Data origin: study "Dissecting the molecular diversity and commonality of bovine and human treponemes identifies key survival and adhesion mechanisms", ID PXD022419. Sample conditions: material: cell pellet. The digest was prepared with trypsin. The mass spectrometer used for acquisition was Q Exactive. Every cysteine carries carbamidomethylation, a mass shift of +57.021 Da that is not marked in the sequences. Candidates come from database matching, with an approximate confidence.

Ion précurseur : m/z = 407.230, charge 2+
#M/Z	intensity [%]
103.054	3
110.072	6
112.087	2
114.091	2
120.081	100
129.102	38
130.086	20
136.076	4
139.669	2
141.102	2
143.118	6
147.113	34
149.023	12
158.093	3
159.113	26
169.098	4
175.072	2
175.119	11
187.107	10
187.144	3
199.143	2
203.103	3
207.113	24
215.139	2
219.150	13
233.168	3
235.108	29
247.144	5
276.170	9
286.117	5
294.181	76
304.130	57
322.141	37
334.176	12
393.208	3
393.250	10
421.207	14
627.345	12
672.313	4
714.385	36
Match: VSSFVFK (confidence 99%)
PTMs: none
Molecular formula: C40H60N8O10
Precursor neutral mass: 812.445 Da
Stretches of unproven order: S3-F4
Labelled peaks: {"y1": 147.113, "y2": 294.181, "y3": 393.250, "y5": 627.345, "y6": 714.385, "b2": 187.107, "b4": 421.207, "y1-H2O": 129.102, "y1-NH3": 130.086, "y2-H2O": 276.170, "b2-H2O": 169.098, "a2": 159.113, "internal SS": 175.072, "internal SF-CO": 207.113, "internal FV-CO": 219.150, "internal SF": 235.108, "internal FV": 247.144, "internal SSF-H2O": 304.130, "internal SSF": 322.141, "internal SFV": 334.176, "immonium F": 120.081}